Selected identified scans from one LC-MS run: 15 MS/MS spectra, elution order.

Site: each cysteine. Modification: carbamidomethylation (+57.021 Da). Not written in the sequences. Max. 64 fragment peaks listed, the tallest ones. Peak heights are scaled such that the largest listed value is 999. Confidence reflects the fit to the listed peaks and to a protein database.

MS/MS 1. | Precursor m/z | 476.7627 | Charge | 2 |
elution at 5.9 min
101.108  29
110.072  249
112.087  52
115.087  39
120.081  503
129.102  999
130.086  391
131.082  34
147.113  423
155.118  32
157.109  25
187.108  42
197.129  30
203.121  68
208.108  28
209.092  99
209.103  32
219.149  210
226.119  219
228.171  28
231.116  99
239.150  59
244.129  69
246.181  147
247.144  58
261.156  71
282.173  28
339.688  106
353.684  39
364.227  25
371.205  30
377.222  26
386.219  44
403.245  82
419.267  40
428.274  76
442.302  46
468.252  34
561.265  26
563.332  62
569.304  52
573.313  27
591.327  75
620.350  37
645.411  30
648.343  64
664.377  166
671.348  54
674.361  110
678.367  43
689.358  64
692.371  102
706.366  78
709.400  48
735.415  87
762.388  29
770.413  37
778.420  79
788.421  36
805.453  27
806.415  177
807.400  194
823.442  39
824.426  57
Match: FVRTSTNK [99%]
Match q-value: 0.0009
Protein: pre-mRNA 3' end processing protein WDR33 (Wdr33, Q8K4P0)
Organism: Mus musculus
Neutral mass: 951.511 Da
Assigned peaks: 101.108 = imm K | 112.087 = imm R-NH3 | 120.081 = imm F | 129.102 = y1-H2O | 130.086 = y1-NH3 | 147.113 = y1 | 219.149 = a2 | 244.129 = y2-NH3 | 247.144 = b2 | 261.156 = y2 | 386.219 = b3-NH3 | 403.245 = b3 | 468.252 = p-NH3(2+) | 563.332 = a5 | 573.313 = b5-H2O | 591.327 = b5 | 664.377 = a6 | 674.361 = b6-H2O | 689.358 = y6-NH3 | 692.371 = b6 | 778.420 = a7 | 788.421 = y7-NH3 | 805.453 = y7 | 806.415 = b7

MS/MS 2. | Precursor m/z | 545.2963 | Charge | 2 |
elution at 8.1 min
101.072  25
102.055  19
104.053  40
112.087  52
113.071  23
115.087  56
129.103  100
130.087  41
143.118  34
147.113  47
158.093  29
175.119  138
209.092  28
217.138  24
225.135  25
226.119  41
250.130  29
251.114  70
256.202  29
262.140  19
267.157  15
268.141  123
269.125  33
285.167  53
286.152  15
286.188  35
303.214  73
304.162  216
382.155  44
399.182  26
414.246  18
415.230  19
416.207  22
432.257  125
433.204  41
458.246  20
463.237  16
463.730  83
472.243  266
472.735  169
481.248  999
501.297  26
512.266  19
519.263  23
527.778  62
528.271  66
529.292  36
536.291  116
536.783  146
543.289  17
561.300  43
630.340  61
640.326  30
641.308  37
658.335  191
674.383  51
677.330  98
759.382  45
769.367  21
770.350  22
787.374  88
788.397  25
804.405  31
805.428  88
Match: QRMLEERK [99%]
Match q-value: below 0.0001
Protein: NADH dehydrogenase [ubiquinone] 1 beta subcomplex subunit 10 (Ndufb10, Q9DCS9)
Organism: Mus musculus
Neutral mass: 1088.578 Da
Assigned peaks: 101.072 = a1 | 102.055 = imm E | 104.053 = imm M | 112.087 = imm R-NH3 | 129.103 = y1-H2O | 130.087 = y1-NH3 | 147.113 = y1 | 267.157 = b2-H2O | 268.141 = b2-NH3 | 285.167 = b2 | 286.152 = int. ER | 286.188 = y2-NH3 | 303.214 = y2 | 399.182 = b3-NH3 | 414.246 = y3-H2O | 415.230 = y3-NH3 | 416.207 = b3 | 432.257 = y3 | 463.237 = b7-H2O(2+) | 463.730 = b7-NH3(2+) | 472.243 = b7(2+) | 501.297 = a4 | 512.266 = b4-NH3 | 529.292 = b4 | 536.291 = p-H2O(2+) | 536.783 = p-NH3(2+) | 543.289 = y4-H2O | 561.300 = y4 | 630.340 = a5 | 640.326 = b5-H2O | 641.308 = b5-NH3 | 658.335 = b5 | 674.383 = y5 | 759.382 = a6 | 769.367 = b6-H2O | 770.350 = b6-NH3 | 787.374 = b6 | 788.397 = y6-NH3 | 805.428 = y6

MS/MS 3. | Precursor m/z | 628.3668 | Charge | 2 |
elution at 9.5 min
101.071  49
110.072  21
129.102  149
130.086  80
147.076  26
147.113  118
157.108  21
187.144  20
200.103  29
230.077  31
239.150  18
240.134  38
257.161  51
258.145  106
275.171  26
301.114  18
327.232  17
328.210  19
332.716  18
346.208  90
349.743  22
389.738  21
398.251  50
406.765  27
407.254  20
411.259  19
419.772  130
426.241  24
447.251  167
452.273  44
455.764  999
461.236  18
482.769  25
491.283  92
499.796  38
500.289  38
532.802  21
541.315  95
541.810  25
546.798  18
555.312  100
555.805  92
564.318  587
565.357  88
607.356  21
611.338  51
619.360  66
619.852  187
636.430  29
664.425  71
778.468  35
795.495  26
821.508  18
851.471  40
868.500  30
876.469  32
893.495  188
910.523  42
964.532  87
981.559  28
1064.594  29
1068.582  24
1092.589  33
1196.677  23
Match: RGRVLVNDAQK [90%]
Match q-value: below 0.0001
Protein: Transcription intermediary factor 1-beta (Trim28, Q62318)
Organism: Mus musculus
Neutral mass: 1254.719 Da
Assigned peaks: 101.071 = imm Q | 129.102 = y1-H2O | 130.086 = y1-NH3 | 147.113 = y1 | 200.103 = int. AQ | 230.077 = int. ND | 257.161 = y2-H2O | 258.145 = y2-NH3 | 275.171 = y2 | 301.114 = int. NDA | 332.716 = b6-NH3(2+) | 346.208 = y3 | 389.738 = b7-NH3(2+) | 398.251 = b7(2+) | 447.251 = b8-NH3(2+) | 452.273 = b4-NH3 | 455.764 = b8(2+) | 461.236 = y4 | 482.769 = b9-NH3(2+) | 491.283 = b9(2+) | 546.798 = b10-NH3(2+) | 555.312 = b10(2+) | 565.357 = b5-NH3 | 619.360 = p-H2O(2+) | 619.852 = p-NH3(2+) | 664.425 = b6-NH3 | 778.468 = b7-NH3 | 795.495 = b7 | 893.495 = b8-NH3 | 910.523 = b8 | 964.532 = b9-NH3 | 981.559 = b9 | 1092.589 = b10-NH3

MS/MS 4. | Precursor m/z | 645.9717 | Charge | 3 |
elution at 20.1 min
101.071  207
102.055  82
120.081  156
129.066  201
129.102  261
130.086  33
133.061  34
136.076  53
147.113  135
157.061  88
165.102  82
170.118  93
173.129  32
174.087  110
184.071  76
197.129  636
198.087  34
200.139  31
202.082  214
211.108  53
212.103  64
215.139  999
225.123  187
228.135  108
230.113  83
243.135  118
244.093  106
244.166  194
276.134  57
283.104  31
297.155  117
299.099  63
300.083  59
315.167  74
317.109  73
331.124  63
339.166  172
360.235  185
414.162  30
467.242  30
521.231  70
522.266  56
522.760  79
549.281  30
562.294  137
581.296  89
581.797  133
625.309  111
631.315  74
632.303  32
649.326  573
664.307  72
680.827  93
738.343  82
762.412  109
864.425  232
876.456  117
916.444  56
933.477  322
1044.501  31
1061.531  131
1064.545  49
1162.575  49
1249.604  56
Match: EINSDQSTQGNISSDRGK [99%]
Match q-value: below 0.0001
Protein: Sister chromatid cohesion protein PDS5 homolog A (Pds5a, Q6A026)
Organism: Mus musculus
Neutral mass: 1934.893 Da
Assigned peaks: 101.071 = imm Q | 102.055 = a1 | 129.102 = y1-H2O | 130.086 = y1-NH3 | 147.113 = y1 | 174.087 = int. NS-CO | 184.071 = int. NS-H2O | 200.139 = int. IN-CO | 202.082 = int. NS | 212.103 = int. TQ-H2O | 215.139 = a2 | 225.123 = b2-H2O | 228.135 = int. IN | 230.113 = int. TQ | 243.135 = b2 | 244.093 = int. DQ | 297.155 = int. INS-H2O | 299.099 = int. NSD-H2O | 315.167 = int. INS | 317.109 = int. NSD | 331.124 = int. SDQ | 339.166 = b3-H2O | 360.235 = y3 | 467.242 = y9(2+) | 522.266 = y10-H2O(2+) | 522.760 = y10-NH3(2+) | 562.294 = y5 | 581.797 = y11(2+) | 625.309 = y12(2+) | 631.315 = y6-H2O | 632.303 = y6-NH3 | 649.326 = y6 | 680.827 = y13-NH3(2+) | 738.343 = y14-NH3(2+) | 762.412 = y7 | 876.456 = y8 | 916.444 = y9-NH3 | 933.477 = y9 | 1044.501 = y10-NH3 | 1061.531 = y10 | 1162.575 = y11 | 1249.604 = y12

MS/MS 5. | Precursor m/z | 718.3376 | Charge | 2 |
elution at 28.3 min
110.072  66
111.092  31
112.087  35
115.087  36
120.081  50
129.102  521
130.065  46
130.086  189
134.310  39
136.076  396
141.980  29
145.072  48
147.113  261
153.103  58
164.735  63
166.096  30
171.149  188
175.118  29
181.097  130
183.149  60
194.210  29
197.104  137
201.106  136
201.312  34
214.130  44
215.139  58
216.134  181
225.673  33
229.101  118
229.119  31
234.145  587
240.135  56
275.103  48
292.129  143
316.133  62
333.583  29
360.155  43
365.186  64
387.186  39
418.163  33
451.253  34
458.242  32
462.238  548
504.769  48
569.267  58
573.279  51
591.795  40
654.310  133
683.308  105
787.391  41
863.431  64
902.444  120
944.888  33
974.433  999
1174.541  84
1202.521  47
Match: YQNPREADPMSK [90%]
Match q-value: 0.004
Protein: Synaptobrevin homolog YKT6 (Ykt6, Q9CQW1)
Organism: Mus musculus
Neutral mass: 1434.661 Da
Assigned peaks: 112.087 = imm R-NH3 | 129.102 = y1-H2O | 130.086 = y1-NH3 | 136.076 = imm Y | 147.113 = y1 | 201.106 = int. PM-CO | 216.134 = y2-H2O | 229.101 = int. PM | 234.145 = y2 | 275.103 = b2-NH3 | 292.129 = b2 | 316.133 = int. PMS | 365.186 = y3 | 462.238 = y4 | 569.267 = int. PREAD | 974.433 = b8 | 1202.521 = b10

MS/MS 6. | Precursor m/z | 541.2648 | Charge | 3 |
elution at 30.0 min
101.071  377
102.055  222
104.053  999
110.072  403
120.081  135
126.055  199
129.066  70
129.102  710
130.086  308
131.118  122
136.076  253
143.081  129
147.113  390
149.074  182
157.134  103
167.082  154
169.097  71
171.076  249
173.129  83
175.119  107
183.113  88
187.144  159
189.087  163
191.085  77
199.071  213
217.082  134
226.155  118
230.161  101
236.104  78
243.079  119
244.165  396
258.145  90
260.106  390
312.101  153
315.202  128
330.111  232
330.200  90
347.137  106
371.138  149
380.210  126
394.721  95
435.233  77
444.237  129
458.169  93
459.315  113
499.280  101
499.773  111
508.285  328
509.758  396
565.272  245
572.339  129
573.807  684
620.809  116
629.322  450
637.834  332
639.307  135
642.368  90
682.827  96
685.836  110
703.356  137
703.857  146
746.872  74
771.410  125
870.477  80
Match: ESMQMQVEAERRK [99%]
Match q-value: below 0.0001
Protein: Stomatin-like protein 2, mitochondrial (Stoml2, Q99JB2)
Organism: Mus musculus
Neutral mass: 1620.773 Da
Assigned peaks: 101.071 = imm Q | 102.055 = a1 | 104.053 = imm M | 129.102 = y1-H2O | 130.086 = y1-NH3 | 147.113 = y1 | 189.087 = a2 | 199.071 = b2-H2O | 217.082 = b2 | 230.161 = y3(2+) | 260.106 = int. MQ | 330.111 = b3-H2O | 330.200 = y5(2+) | 347.137 = int. SMQ | 394.721 = y6(2+) | 458.169 = b4-H2O | 459.315 = y3 | 499.280 = y8-H2O(2+) | 499.773 = y8-NH3(2+) | 508.285 = y8(2+) | 573.807 = y9(2+) | 629.322 = y10-NH3(2+) | 637.834 = y10(2+) | 642.368 = y5-NH3 | 703.356 = y11(2+) | 703.857 = y11(2+)+i | 746.872 = y12(2+) | 771.410 = y6-NH3 | 870.477 = y7-NH3

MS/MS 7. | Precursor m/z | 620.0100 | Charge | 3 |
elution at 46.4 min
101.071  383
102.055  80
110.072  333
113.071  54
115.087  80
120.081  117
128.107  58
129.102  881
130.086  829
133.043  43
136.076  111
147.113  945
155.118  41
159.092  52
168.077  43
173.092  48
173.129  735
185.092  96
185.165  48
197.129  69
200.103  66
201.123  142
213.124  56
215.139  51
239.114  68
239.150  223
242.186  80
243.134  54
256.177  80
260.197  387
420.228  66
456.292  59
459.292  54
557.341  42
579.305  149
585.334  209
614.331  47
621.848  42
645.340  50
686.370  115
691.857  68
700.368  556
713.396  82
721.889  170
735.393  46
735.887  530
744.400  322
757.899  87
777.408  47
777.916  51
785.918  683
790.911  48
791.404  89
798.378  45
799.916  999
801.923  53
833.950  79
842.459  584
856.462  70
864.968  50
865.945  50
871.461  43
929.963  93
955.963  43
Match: VRSLEQSNSRLEAQIK [99%]
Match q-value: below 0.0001
Protein: Keratin, type I cytoskeletal 20 (Krt20, Q9D312)
Organism: Mus musculus
Neutral mass: 1857.008 Da
Assigned peaks: 101.071 = imm Q | 102.055 = imm E | 129.102 = y1-H2O | 130.086 = y1-NH3 | 147.113 = y1 | 173.129 = int. SL-CO | 200.103 = int. AQ | 201.123 = int. SL | 215.139 = int. LE-CO | 239.150 = b2-NH3 | 242.186 = y2-H2O | 243.134 = int. LE | 256.177 = b2 | 260.197 = y2 | 456.292 = b4 | 459.292 = y4 | 557.341 = a5 | 579.305 = b10(2+) | 585.334 = b5 | 614.331 = p-NH3(3+) | 691.857 = b12-NH3(2+) | 700.368 = b12(2+) | 713.396 = b6 | 735.887 = b13(2+) | 790.911 = b14-H2O(2+) | 791.404 = b14-NH3(2+) | 799.916 = b14(2+) | 801.923 = y14(2+) | 856.462 = b15(2+) | 871.461 = y15-NH3(2+)

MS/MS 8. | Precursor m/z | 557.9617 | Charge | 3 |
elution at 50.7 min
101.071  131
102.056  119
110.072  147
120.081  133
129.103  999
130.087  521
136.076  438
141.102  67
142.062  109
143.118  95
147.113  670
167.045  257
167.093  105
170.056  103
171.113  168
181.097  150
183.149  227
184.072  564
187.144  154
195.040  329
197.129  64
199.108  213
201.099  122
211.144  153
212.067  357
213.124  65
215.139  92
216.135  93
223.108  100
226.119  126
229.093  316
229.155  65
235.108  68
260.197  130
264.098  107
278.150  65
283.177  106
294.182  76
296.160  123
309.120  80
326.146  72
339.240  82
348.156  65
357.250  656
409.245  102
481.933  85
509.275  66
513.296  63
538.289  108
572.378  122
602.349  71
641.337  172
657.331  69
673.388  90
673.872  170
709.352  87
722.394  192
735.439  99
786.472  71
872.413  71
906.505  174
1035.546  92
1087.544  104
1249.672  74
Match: NNPPTLEGNYSKPLK [99%]
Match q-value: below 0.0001
Protein: Serine/threonine-protein kinase 24 (Stk24, Q99KH8)
Organism: Mus musculus
Neutral mass: 1670.863 Da
Assigned peaks: 102.056 = imm E | 129.103 = y1-H2O | 130.087 = y1-NH3 | 136.076 = imm Y | 147.113 = y1 | 201.099 = a2 | 212.067 = b2-NH3 | 229.093 = b2 | 260.197 = y2 | 278.150 = int. PPT-H2O | 296.160 = int. PPT | 309.120 = b3-NH3 | 326.146 = b3 | 339.240 = y3-H2O | 357.250 = y3 | 409.245 = int. PPTL | 481.933 = y13(3+) | 509.275 = y9-H2O(2+) | 538.289 = int. PPTLE | 572.378 = y5 | 673.872 = y12(2+) | 722.394 = y13(2+) | 735.439 = y6 | 906.505 = y8 | 1035.546 = y9 | 1249.672 = y11

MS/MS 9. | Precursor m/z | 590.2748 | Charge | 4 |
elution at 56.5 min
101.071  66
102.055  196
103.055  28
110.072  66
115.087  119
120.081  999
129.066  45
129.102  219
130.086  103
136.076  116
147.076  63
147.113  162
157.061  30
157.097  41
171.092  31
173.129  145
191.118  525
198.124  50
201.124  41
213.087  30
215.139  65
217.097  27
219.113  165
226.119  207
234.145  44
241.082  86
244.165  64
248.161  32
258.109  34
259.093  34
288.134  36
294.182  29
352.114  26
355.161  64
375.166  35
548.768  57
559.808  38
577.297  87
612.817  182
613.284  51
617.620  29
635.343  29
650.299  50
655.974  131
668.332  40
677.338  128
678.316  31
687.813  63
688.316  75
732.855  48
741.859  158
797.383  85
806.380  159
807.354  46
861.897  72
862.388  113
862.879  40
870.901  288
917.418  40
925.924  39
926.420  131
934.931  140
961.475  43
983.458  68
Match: AFSSPQEEEEAGFTGRRMNSK [99%]
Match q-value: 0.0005
Protein: Elongin-A (Eloa, Q8CB77)
Organism: Mus musculus
Neutral mass: 2357.070 Da
Assigned peaks: 101.071 = imm Q | 102.055 = imm E | 120.081 = imm F | 129.066 = int. AG | 129.102 = y1-H2O | 130.086 = y1-NH3 | 147.113 = y1 | 191.118 = a2 | 198.124 = int. PQ-CO | 219.113 = b2 | 226.119 = int. PQ | 234.145 = y2 | 241.082 = int. EE-H2O | 258.109 = int. QE | 259.093 = int. EE | 288.134 = b3-H2O | 355.161 = int. PQE | 375.166 = b4-H2O | 577.297 = y10(2+) | 612.817 = y11(2+) | 655.974 = y17(3+) | 668.332 = y12-H2O(2+) | 677.338 = y12(2+) | 732.855 = y13-H2O(2+) | 741.859 = y13(2+) | 797.383 = y14-H2O(2+) | 806.380 = y14(2+) | 861.897 = y15-H2O(2+) | 862.388 = b16(2+) | 870.901 = y15(2+) | 925.924 = y16-H2O(2+) | 926.420 = y16-NH3(2+) | 934.931 = y16(2+) | 983.458 = y17(2+)

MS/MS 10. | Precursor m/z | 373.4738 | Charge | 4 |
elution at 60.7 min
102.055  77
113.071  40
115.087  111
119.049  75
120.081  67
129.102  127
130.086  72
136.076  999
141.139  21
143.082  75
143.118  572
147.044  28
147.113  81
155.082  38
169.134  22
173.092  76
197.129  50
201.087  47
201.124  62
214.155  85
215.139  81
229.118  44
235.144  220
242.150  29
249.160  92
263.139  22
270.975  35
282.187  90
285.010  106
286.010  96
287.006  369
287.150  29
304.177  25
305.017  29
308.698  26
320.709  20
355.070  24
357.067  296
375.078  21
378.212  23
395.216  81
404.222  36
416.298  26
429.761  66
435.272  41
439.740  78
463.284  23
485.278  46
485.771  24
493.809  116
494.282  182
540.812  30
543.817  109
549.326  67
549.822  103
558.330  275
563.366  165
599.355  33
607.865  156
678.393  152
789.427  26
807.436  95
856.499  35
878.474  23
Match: IYVEIERARLTK [90%]
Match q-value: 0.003
Protein: 26S proteasome non-ATPase regulatory subunit 12 (Psmd12, Q9D8W5)
Organism: Mus musculus
Neutral mass: 1489.866 Da
Assigned peaks: 102.055 = imm E | 129.102 = y1-H2O | 130.086 = y1-NH3 | 136.076 = imm Y | 147.113 = y1 | 249.160 = a2 | 493.809 = y8(2+) | 549.326 = y9-H2O(2+) | 549.822 = y9-NH3(2+) | 558.330 = y9(2+) | 599.355 = y10-NH3(2+) | 607.865 = y10(2+) | 856.499 = y7-NH3

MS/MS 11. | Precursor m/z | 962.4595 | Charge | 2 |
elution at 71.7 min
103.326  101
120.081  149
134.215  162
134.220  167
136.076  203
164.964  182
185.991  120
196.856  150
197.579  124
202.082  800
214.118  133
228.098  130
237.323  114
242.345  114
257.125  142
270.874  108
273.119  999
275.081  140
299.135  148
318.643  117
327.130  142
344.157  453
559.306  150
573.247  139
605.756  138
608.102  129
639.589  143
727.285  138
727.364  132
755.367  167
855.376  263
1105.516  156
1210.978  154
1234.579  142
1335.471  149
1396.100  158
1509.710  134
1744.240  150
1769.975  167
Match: SNAAAYLQHLCYRNDK [90%]
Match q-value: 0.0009
Neutral mass: 1922.904 Da
Assigned peaks: 136.076 = imm Y | 202.082 = b2 | 214.118 = int. AAA | 257.125 = int. NAA | 273.119 = b3 | 327.130 = b4-NH3 | 344.157 = b4 | 755.367 = y11(2+) | 855.376 = y6 | 1105.516 = y8 | 1509.710 = y11

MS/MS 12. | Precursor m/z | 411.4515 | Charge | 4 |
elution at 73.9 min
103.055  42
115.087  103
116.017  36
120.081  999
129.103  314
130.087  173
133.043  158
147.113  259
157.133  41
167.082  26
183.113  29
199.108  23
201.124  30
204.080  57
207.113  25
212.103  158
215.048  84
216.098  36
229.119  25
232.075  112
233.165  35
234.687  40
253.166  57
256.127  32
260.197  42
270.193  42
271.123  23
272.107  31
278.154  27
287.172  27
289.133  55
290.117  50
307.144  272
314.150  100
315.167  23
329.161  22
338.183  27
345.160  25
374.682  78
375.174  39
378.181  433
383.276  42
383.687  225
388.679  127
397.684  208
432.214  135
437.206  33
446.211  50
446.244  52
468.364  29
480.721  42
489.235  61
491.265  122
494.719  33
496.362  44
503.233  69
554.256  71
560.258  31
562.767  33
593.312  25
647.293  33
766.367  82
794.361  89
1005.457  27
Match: CKRDSFPNFLACK [99%]
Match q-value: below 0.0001
Protein: NADH dehydrogenase [ubiquinone] 1 beta subcomplex subunit 7 (Ndufb7, Q9CR61)
Organism: Mus musculus
Neutral mass: 1641.777 Da
Assigned peaks: 120.081 = imm F | 129.103 = y1-H2O | 130.087 = y1-NH3 | 133.043 = a1 | 147.113 = y1 | 204.080 = int. AC-CO | 212.103 = int. PN | 232.075 = int. AC | 271.123 = b2-H2O | 272.107 = b2-NH3 | 289.133 = b2 | 290.117 = y2-NH3 | 307.144 = y2 | 345.160 = int. LAC | 378.181 = y3 | 388.679 = b6-H2O(2+) | 397.684 = b6(2+) | 437.206 = b7-H2O(2+) | 446.211 = b7(2+) | 446.244 = int. NFLA | 491.265 = y4 | 494.719 = b8-NH3(2+) | 503.233 = b8(2+) | 560.258 = b4 | 647.293 = b5 | 766.367 = a6 | 794.361 = b6 | 1005.457 = b8

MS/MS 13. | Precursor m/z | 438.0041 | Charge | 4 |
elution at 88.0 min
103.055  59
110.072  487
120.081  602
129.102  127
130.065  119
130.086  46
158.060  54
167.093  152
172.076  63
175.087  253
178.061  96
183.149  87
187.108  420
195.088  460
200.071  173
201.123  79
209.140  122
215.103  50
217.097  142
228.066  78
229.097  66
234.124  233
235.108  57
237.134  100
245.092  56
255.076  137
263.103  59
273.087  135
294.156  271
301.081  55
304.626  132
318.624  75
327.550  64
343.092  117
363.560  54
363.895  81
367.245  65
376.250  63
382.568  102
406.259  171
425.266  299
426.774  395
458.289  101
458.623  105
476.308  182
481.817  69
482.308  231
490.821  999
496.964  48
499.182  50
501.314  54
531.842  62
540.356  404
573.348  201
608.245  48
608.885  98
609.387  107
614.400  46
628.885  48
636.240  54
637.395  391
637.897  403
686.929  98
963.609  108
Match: NFDVGHVPIRLPRTK [99%]
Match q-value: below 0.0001
Protein: Methionine aminopeptidase 2 (Metap2, O08663)
Organism: Mus musculus
Neutral mass: 1747.987 Da
Assigned peaks: 110.072 = imm H | 120.081 = imm F | 129.102 = y1-H2O | 130.086 = y1-NH3 | 167.093 = int. GH-CO | 187.108 = int. DV-CO | 195.088 = int. GH | 209.140 = int. HV-CO | 215.103 = int. DV | 234.124 = a2 | 235.108 = int. FD-CO | 237.134 = int. HV | 245.092 = b2-NH3 | 263.103 = int. FD | 294.156 = int. VGH | 327.550 = y8(3+) | 367.245 = int. PIR | 406.259 = y10(3+) | 425.266 = y11(3+) | 458.289 = y12(3+) | 458.623 = y12(3+)+i | 481.817 = y8-H2O(2+) | 482.308 = y8-NH3(2+) | 490.821 = y8(2+) | 501.314 = y4 | 531.842 = y9-NH3(2+) | 540.356 = y9(2+) | 608.885 = y10(2+) | 609.387 = y10(2+)+i | 614.400 = y5 | 628.885 = y11-NH3(2+) | 637.395 = y11(2+) | 637.897 = y11(2+)+i | 686.929 = y12(2+) | 963.609 = y8-NH3

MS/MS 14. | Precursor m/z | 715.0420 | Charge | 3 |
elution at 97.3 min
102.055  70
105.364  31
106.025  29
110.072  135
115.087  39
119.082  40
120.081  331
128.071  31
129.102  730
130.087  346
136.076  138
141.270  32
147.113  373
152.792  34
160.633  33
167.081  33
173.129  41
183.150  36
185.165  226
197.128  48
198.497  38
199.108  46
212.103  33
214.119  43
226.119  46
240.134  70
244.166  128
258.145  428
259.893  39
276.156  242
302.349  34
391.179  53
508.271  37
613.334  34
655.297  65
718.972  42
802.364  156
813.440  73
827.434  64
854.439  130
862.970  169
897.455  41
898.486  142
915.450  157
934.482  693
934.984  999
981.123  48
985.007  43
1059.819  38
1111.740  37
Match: (pyro)-QMRQGAFLVNAARGGLVDEK [90%]
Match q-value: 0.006
Protein: C-terminal-binding protein 2 (Ctbp2, P56546)
Organism: Mus musculus
Neutral mass: 2142.104 Da
Assigned peaks: 102.055 = imm E | 120.081 = imm F | 129.102 = y1-H2O | 130.087 = y1-NH3 | 147.113 = y1 | 214.119 = int. VN | 258.145 = y2-H2O | 276.156 = y2 | 391.179 = y3 | 655.297 = b6 | 802.364 = b7 | 827.434 = b16(2+) | 915.450 = b8 | 934.482 = b18(2+) | 934.984 = b18(2+)+i

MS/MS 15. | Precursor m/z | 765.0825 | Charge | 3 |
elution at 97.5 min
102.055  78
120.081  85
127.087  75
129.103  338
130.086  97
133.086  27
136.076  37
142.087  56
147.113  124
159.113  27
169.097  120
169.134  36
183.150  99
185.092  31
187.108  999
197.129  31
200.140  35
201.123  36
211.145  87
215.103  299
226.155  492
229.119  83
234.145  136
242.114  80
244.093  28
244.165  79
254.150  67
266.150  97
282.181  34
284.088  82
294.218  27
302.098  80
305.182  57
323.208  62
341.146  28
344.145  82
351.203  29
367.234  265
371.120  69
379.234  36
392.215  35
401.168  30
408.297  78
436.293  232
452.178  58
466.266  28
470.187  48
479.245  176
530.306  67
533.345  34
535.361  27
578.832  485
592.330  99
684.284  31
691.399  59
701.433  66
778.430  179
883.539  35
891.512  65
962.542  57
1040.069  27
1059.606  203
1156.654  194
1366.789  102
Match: DVEGDSVPKPLPPALSVISSASK [99%]
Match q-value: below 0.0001
Protein: HEAT repeat-containing protein 5A (Heatr5a, Q5PRF0)
Organism: Mus musculus
Neutral mass: 2292.226 Da
Assigned peaks: 102.055 = imm E | 129.103 = y1-H2O | 130.086 = y1-NH3 | 147.113 = y1 | 169.097 = int. PA | 169.134 = int. VP-CO | 183.150 = int. PL-CO | 187.108 = a2 | 197.129 = int. VP | 201.123 = int. LS | 211.145 = int. PL | 215.103 = b2 | 226.155 = int. PK | 229.119 = int. VE | 234.145 = y2 | 266.150 = int. PPA | 282.181 = int. PAL | 284.088 = int. EGD-H2O | 302.098 = int. EGD | 305.182 = y3 | 323.208 = int. PKP | 344.145 = b3 | 379.234 = int. LPPA | 392.215 = y4 | 401.168 = b4 | 436.293 = int. PKPL | 466.266 = int. PPALS | 479.245 = y5 | 530.306 = y11(2+) | 533.345 = int. PKPLP | 578.832 = y12(2+) | 592.330 = y6 | 684.284 = b7-H2O | 691.399 = y7 | 778.430 = y8 | 891.512 = y9 | 962.542 = y10 | 1040.069 = y21(2+) | 1059.606 = y11 | 1156.654 = y12 | 1366.789 = y14

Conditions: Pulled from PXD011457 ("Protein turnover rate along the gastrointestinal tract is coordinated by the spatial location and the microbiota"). Sample from Mus musculus. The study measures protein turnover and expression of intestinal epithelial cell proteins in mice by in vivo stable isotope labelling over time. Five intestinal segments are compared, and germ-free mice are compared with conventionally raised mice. For digestion, trypsin was used. MS/MS fragmentation: HCD.